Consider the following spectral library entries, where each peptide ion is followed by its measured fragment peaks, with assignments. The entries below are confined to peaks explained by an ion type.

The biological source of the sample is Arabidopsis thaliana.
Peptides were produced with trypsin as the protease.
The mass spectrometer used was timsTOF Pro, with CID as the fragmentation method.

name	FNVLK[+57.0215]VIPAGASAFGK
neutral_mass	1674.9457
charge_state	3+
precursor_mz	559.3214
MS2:
262.1197 31 (b(2)); 321.6863 26 (b(5)-17(2+)); 398.2800 24 (VLK[+57.0215] internal); 455.2306 36 (PAGASA internal); 474.2749 26 (b(4)); 509.2846 49 (y(11)(2+)); 562.3137 22 (y(6)-18); 584.3601 31 (b(11)(2+));
637.3423 300 (y(7)); 658.3990 129 (y(13)(2+)); 707.9325 78 (y(14)(2+)); 708.3583 45 (y(8)); 741.4421 51 (b(6)-17); 758.4653 302 (b(6)); 764.9617 62 (y(15)(2+)); 805.4319 1000 (y(9));
854.5308 42 (b(7)-17); 871.5425 164 (b(7))
Confidence: 0.85